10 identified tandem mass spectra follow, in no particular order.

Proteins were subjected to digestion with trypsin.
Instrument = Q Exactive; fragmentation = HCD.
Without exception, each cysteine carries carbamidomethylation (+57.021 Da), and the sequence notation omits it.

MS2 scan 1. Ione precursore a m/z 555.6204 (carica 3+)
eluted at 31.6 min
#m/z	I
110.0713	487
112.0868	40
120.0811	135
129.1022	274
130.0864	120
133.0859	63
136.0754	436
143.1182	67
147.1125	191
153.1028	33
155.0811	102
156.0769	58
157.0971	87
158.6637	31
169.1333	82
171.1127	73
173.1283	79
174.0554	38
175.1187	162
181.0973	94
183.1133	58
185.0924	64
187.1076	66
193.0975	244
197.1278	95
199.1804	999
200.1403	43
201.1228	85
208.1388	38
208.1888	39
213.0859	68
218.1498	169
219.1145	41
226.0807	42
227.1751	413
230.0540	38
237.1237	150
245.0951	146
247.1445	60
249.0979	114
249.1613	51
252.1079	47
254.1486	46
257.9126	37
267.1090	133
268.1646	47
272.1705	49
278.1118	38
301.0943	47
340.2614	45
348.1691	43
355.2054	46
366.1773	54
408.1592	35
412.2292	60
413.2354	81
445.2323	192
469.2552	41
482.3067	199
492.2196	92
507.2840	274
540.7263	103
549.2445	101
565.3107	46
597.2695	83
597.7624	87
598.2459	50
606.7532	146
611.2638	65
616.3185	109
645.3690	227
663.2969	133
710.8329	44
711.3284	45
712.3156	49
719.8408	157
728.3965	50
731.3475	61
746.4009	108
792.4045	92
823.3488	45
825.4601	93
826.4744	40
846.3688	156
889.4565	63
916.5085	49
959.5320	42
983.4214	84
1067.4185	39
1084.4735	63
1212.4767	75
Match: ILLIDNHDDFGGHAK, secure
Error: +4.5 ppm | Precursor neutral mass: 1663.839 Da
Assignments: 110.0713: imm(H), 120.0811: imm(F), 129.1022: y1-H2O, 130.0864: y1-NH3, 147.1125: y1, 199.1804: a2, 200.1403: y2-H2O, 201.1228: y2-NH3, 218.1498: y2, 227.1751: b2, 252.1079: int(NH), 340.2614: b3, 355.2054: y3, 366.1773: y7++, 412.2292: y4, 469.2552: y5, 492.2196: y9++, 540.7263: y10-NH3++, 549.2445: y10++, 598.2459: y11-NH3++, 606.7532: y11++, 616.3185: y6, 663.2969: y12++, 710.8329: y13-H2O++, 711.3284: y13-NH3++, 719.8408: y13++, 731.3475: y7, 846.3688: y8, 983.4214: y9

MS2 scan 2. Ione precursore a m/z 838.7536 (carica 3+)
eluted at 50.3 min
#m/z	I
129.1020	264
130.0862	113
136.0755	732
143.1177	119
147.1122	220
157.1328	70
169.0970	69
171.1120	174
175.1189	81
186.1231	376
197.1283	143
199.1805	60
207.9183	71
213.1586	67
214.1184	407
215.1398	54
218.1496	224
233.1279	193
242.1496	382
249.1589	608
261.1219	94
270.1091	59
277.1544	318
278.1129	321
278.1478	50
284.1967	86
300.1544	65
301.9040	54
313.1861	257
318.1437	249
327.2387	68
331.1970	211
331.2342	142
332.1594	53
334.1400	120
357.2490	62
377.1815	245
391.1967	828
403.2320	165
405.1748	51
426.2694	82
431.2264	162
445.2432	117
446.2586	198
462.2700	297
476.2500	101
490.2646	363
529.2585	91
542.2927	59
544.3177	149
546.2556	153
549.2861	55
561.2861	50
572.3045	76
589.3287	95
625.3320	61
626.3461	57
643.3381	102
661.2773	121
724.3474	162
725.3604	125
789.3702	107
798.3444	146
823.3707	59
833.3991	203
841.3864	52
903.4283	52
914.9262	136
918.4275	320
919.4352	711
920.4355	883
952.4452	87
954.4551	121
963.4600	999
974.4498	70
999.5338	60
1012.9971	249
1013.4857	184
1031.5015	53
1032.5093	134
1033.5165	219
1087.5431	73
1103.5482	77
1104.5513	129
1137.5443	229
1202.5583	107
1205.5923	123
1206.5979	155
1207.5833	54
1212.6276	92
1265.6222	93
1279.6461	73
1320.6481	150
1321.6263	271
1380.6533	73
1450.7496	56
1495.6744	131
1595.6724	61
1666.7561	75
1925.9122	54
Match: LYNVVPYGIDDKGQIDYDDLAK, secure
Error: +2.5 ppm | Precursor neutral mass: 2513.239 Da
Assignments: 129.1020: y1-H2O, 130.0862: y1-NH3, 136.0755: imm(Y), 147.1122: y1, 218.1496: y2, 249.1589: a2, 277.1544: b2, 300.1544: int(DLA), 313.1861: int(NVV), 318.1437: int(PYG), 331.2342: y3, 377.1815: int(YNV), 391.1967: b3, 431.2264: int(PYGI), 446.2586: y4, 462.2700: a4, 476.2500: int(YNVV), 490.2646: b4, 546.2556: int(PYGID), 561.2861: y5, 572.3045: b5-NH3, 589.3287: b5, 661.2773: int(PYGIDD), 724.3474: y6, 833.3991: y15++, 914.9262: y16++, 952.4452: y8, 954.4551: y17-H2O++, 963.4600: y17++, 1012.9971: y18++, 1137.5443: y10, 1265.6222: y11, 1380.6533: y12, 1495.6744: y13, 1925.9122: y17

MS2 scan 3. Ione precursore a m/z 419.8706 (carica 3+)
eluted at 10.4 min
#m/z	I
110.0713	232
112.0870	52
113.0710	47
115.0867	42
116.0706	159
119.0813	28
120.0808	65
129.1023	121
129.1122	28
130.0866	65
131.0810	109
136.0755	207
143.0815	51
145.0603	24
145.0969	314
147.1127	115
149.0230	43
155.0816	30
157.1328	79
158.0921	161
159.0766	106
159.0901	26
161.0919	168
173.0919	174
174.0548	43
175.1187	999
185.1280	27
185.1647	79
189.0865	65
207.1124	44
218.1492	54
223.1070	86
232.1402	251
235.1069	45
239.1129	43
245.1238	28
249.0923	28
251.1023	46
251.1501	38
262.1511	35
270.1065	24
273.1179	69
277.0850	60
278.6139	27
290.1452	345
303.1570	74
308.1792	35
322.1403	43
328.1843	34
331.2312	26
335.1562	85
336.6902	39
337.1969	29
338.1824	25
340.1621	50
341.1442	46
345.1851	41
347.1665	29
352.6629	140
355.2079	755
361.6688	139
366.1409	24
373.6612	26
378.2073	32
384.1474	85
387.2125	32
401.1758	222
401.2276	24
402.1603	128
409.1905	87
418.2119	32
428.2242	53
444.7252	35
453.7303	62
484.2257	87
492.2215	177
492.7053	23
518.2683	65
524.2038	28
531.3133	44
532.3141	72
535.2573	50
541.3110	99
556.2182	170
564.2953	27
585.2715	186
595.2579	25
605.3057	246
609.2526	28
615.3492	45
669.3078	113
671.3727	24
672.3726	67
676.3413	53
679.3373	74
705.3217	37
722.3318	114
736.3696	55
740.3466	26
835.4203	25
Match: TSYAIHTHDGR, secure
Error: +0.1 ppm | Precursor neutral mass: 1256.590 Da
Assignments: 110.0713: imm(H), 112.0870: imm(R-NH3), 129.1122: imm(R), 136.0755: imm(Y), 158.0921: y1-NH3, 161.0919: a2, 175.1187: y1, 189.0865: b2, 232.1402: y2, 322.1403: int(SYA), 347.1665: y3, 352.6629: y6-H2O++, 361.6688: y6++, 418.2119: y7++, 444.7252: y8-H2O++, 453.7303: y8++, 484.2257: y4, 535.2573: y9++, 585.2715: y5, 722.3318: y6, 835.4203: y7

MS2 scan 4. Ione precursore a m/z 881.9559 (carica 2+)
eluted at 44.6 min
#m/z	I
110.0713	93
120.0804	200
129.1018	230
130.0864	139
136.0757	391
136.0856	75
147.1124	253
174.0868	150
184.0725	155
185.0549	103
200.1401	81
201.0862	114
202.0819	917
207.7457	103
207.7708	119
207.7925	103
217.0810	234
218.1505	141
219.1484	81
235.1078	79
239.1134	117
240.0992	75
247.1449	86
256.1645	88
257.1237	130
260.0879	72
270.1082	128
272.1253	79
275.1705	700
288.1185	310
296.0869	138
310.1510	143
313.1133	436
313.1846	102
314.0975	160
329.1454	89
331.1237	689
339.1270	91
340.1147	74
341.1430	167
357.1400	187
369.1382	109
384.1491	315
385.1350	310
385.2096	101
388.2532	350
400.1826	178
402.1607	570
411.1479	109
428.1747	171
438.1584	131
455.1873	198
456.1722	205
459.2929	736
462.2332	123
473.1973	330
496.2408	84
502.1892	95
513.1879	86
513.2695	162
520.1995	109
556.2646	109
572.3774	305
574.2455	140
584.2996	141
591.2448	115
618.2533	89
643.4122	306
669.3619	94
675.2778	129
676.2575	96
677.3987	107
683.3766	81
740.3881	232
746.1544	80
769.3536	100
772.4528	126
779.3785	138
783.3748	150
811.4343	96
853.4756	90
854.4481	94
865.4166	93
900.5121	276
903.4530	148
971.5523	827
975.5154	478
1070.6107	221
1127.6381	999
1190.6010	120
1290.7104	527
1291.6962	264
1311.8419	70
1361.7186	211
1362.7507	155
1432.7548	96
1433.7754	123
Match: NSEAAYGVAQEAIAIGAK, secure
Error: +4.3 ppm | Precursor neutral mass: 1761.897 Da
Assignments: 129.1018: y1-H2O, 130.0864: y1-NH3, 136.0757: imm(Y), 147.1124: y1, 174.0868: a2, 184.0725: b2-H2O, 185.0549: b2-NH3, 200.1401: y2-H2O, 201.0862: int(EA), 202.0819: b2, 217.0810: int(SE), 218.1505: y2, 235.1078: int(AY), 256.1645: int(AIA), 270.1082: int(SEA-H2O), 272.1253: int(EAA), 275.1705: y3, 288.1185: int(SEA), 313.1133: b3-H2O, 313.1846: int(AIGA), 314.0975: b3-NH3, 329.1454: int(AQE), 331.1237: b3, 384.1491: b4-H2O, 385.1350: b4-NH3, 385.2096: int(EAIA), 388.2532: y4, 400.1826: int(AQEA), 402.1607: b4, 455.1873: b5-H2O, 456.1722: b5-NH3, 459.2929: y5, 473.1973: b5, 572.3774: y6, 618.2533: b6-H2O, 643.4122: y7, 675.2778: b7-H2O, 676.2575: b7-NH3, 772.4528: y8, 900.5121: y9, 971.5523: y10, 1070.6107: y11, 1127.6381: y12, 1290.7104: y13

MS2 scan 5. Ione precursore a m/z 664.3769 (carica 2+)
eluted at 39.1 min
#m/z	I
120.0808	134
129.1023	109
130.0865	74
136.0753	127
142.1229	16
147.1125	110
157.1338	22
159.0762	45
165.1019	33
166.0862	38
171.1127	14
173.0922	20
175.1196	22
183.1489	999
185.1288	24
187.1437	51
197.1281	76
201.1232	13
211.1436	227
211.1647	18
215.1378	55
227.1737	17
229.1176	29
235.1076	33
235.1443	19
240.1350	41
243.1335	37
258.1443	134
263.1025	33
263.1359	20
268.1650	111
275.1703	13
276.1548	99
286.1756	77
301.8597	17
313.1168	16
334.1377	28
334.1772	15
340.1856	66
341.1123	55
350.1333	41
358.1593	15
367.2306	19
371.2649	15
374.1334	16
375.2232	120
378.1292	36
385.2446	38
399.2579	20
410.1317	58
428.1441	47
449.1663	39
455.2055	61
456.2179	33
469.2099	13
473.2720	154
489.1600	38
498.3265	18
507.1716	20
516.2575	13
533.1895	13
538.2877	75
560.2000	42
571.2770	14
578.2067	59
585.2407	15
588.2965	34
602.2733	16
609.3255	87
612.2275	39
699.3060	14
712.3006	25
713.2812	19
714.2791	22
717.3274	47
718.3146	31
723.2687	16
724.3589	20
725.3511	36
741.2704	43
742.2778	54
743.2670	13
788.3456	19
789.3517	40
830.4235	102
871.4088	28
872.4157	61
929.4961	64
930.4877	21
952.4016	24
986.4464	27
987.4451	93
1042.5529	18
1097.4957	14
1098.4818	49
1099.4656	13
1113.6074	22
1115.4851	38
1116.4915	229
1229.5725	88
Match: ITALVIEDPTQK, secure
Error: -0.2 ppm | Precursor neutral mass: 1326.739 Da
Assignments: 129.1023: y1-H2O, 130.0865: y1-NH3, 147.1125: y1, 187.1437: a2, 197.1281: b2-H2O, 215.1378: b2, 258.1443: y2-NH3, 268.1650: b3-H2O, 275.1703: y2, 286.1756: b3, 358.1593: int(IED), 371.2649: a4, 385.2446: int(TALV), 399.2579: b4, 473.2720: y4, 498.3265: b5, 571.2770: y5-NH3, 588.2965: y5, 830.4235: y7, 929.4961: y8, 1113.6074: y10

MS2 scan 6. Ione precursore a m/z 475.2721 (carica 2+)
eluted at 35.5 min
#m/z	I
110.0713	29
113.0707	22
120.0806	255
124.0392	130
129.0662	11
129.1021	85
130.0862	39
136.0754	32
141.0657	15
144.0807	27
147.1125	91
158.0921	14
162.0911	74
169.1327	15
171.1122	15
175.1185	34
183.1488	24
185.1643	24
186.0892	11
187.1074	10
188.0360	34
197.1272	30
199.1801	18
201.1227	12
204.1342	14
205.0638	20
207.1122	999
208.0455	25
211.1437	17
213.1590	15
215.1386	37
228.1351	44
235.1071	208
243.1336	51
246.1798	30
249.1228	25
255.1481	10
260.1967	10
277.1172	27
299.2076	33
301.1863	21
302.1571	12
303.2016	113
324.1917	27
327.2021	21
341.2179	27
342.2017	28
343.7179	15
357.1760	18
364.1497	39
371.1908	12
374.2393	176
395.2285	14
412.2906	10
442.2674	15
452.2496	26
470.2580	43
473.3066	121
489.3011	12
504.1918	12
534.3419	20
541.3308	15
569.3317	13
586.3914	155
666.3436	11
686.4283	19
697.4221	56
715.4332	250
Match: SFEIVAGVK, secure
Error: +1.7 ppm | Precursor neutral mass: 948.530 Da
Assignments: 120.0806: imm(F), 129.0662: int(AG), 129.1021: y1-H2O, 130.0862: y1-NH3, 147.1125: y1, 171.1122: int(VA), 185.1643: int(IV-CO), 207.1122: a2, 213.1590: int(IV), 215.1386: int(EI-CO), 228.1351: int(VAG), 235.1071: b2, 243.1336: int(EI), 246.1798: y2, 249.1228: int(FE-CO), 277.1172: int(FE), 303.2016: y3, 324.1917: int(EIV-H2O), 327.2021: int(VAGV), 341.2179: int(IVAG), 342.2017: int(EIV), 364.1497: b3, 374.2393: y4, 473.3066: y5, 586.3914: y6, 697.4221: y7-H2O, 715.4332: y7

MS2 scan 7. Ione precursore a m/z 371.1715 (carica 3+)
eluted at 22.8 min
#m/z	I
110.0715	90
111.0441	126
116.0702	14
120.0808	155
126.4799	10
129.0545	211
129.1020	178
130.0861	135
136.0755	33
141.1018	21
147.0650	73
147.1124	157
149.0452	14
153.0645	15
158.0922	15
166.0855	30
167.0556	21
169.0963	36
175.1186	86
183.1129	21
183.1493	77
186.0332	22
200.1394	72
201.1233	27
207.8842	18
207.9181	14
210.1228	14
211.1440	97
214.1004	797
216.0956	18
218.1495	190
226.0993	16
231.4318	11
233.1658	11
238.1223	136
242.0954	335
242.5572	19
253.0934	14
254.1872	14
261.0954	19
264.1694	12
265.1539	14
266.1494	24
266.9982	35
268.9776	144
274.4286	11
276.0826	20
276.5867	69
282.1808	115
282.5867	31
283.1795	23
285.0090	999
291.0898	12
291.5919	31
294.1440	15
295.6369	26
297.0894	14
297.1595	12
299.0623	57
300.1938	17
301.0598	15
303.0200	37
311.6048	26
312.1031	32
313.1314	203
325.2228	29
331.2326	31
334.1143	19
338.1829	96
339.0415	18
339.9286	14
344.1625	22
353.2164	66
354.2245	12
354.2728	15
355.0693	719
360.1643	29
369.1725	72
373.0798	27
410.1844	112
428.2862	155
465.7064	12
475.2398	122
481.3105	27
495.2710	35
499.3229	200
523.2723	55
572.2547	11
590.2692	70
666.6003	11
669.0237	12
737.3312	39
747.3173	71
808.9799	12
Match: M(ox)NIFDHYR, probable
Error: +0.9 ppm | Precursor neutral mass: 1110.493 Da
Assignments: 110.0715: imm(H), 120.0808: imm(F), 136.0755: imm(Y), 158.0922: y1-NH3, 175.1186: y1, 238.1223: y3++, 295.6369: y4++, 338.1829: y2, 360.1643: y5-H2O++, 369.1725: y5++, 475.2398: y3, 572.2547: y4-H2O, 590.2692: y4, 737.3312: y5

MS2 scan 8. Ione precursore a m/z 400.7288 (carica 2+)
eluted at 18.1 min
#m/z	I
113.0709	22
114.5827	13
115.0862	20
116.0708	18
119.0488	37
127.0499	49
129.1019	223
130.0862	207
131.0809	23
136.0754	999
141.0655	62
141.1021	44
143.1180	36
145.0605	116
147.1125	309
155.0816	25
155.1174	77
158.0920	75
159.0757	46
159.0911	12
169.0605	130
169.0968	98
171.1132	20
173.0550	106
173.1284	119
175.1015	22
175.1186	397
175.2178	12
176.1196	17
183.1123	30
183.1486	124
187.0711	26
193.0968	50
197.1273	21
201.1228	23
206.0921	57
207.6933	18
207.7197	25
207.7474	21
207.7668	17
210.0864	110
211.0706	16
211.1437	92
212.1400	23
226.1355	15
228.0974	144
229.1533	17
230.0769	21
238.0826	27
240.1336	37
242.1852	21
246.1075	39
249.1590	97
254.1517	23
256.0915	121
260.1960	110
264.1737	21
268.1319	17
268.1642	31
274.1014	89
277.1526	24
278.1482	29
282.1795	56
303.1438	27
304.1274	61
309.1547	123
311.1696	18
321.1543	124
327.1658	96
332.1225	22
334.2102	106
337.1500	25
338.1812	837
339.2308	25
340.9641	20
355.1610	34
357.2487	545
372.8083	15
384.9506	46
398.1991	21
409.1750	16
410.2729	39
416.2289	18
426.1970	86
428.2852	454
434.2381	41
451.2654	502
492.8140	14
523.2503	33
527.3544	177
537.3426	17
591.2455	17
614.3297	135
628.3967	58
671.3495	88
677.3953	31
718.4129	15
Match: DGTVAPLK, secure
Error: -1.1 ppm | Precursor neutral mass: 799.443 Da
Assignments: 129.1019: y1-H2O, 130.0862: y1-NH3, 145.0605: a2, 147.1125: y1, 173.0550: b2, 242.1852: y2-H2O, 246.1075: a3, 256.0915: b3-H2O, 260.1960: y2, 268.1642: int(VAP), 274.1014: b3, 282.1795: int(APL), 334.2102: y7-H2O++, 355.1610: b4-H2O, 357.2487: y3, 410.2729: y4-H2O, 426.1970: b5-H2O, 428.2852: y4, 523.2503: b6-H2O, 527.3544: y5, 628.3967: y6

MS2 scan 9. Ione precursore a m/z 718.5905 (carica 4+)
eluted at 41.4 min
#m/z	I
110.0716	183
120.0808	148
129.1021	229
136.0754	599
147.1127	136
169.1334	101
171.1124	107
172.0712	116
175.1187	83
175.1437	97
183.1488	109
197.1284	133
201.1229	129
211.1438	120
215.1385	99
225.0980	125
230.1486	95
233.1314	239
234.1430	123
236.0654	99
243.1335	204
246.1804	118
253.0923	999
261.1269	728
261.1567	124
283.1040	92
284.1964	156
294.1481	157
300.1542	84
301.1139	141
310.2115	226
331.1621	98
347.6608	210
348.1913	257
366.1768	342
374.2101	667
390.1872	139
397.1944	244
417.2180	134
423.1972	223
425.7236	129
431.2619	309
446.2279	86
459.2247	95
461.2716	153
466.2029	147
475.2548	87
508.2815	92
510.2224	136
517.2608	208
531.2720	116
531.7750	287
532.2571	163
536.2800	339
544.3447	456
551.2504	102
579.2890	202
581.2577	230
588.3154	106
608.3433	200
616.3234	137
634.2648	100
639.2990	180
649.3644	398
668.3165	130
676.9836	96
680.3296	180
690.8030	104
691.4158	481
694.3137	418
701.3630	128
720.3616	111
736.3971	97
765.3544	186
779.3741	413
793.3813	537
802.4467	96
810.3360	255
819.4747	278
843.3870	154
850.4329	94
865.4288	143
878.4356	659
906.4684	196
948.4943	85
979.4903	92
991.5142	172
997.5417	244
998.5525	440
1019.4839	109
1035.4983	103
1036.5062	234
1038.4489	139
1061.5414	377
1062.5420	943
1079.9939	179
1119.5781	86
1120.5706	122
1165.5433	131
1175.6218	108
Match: DHLGIIPLYM(ox)GHDEHGNLYVASEM(ox)K, secure
Error: -1.3 ppm | Precursor neutral mass: 2870.333 Da
Assignments: 110.0716: imm(H), 129.1021: y1-H2O, 136.0754: imm(Y), 147.1127: y1, 225.0980: a2, 230.1486: y2-CH4SO, 253.0923: b2, 284.1964: int(LGI), 294.1481: y2, 366.1768: b3, 423.1972: b4, 510.2224: y4, 517.2608: y5-CH4SO, 536.2800: b5, 581.2577: y5, 639.2990: b17+++, 649.3644: b6, 676.9836: b18+++, 680.3296: y6, 843.3870: y7

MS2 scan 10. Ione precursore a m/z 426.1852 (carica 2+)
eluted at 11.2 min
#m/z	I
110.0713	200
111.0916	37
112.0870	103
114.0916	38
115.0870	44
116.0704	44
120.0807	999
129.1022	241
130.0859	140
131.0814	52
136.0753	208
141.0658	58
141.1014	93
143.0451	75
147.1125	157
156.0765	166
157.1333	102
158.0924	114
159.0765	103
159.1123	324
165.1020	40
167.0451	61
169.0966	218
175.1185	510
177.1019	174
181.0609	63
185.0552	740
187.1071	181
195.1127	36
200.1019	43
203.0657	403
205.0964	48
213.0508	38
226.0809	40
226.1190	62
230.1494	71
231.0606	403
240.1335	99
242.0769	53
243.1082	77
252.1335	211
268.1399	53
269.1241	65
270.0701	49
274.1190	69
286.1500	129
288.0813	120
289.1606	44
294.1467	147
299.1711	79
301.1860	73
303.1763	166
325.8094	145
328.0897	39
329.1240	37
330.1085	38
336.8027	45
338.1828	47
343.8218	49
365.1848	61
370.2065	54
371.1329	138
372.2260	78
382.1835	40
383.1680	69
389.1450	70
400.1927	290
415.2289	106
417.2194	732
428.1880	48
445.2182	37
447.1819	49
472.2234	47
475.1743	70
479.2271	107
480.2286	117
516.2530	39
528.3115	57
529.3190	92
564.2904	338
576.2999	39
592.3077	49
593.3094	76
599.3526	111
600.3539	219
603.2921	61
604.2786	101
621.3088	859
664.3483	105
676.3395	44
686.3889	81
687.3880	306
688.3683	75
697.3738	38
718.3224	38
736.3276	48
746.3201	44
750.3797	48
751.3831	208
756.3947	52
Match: DDGFNQR, secure
Error: -1.3 ppm | Precursor neutral mass: 850.356 Da
Assignments: 112.0870: imm(R-NH3), 120.0807: imm(F), 158.0924: y1-NH3, 175.1185: y1, 203.0657: a2, 213.0508: b2-H2O, 231.0606: b2, 270.0701: b3-H2O, 286.1500: y2-NH3, 288.0813: b3, 303.1763: y2, 400.1927: y3-NH3, 417.2194: y3, 564.2904: y4, 604.2786: y5-NH3, 621.3088: y5, 718.3224: y6-H2O